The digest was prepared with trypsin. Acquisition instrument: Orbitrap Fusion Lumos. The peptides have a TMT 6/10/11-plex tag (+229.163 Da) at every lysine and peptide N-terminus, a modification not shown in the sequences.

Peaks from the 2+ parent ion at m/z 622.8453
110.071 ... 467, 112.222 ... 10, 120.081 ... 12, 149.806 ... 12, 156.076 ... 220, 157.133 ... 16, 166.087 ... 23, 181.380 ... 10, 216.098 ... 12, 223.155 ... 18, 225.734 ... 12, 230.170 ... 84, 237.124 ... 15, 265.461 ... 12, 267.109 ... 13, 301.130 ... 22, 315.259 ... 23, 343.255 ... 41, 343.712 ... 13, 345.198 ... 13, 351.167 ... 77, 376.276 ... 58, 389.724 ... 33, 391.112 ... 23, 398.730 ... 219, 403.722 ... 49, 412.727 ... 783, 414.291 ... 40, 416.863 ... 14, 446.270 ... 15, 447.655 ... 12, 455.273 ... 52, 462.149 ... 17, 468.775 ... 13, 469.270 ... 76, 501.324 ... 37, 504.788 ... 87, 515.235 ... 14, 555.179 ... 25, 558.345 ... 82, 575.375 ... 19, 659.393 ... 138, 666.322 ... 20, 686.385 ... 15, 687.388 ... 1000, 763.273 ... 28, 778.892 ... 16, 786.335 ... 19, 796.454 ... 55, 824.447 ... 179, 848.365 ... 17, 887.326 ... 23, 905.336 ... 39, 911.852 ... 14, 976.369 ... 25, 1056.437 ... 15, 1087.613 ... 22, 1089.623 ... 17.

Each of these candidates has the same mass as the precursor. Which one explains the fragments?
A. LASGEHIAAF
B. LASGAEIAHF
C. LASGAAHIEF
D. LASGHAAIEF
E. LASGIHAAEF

(A)

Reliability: 0.99
Peak annotations:
| m/z | ion |
|---|---|
| 166.087 | y1 |
| 237.124 | y2 |
| 343.255 | b1 |
| 414.291 | b2 |
| 501.324 | b3 |
| 558.345 | b4 |
| 687.388 | b5 |
| 824.447 | b6 |
| 412.727 | b6^2+ |
| 469.270 | b7^2+ |
| 504.788 | b8^2+ |
| 403.722 | b6-H2O^2+ |
| 315.259 | a1 |
| 659.393 | a5 |
| 796.454 | a6 |
| 216.098 | int. ASG |
| 267.109 | int. EH |
| 110.071 | Imm-H |
| 120.081 | Imm-F |
| 230.170 | tag ion |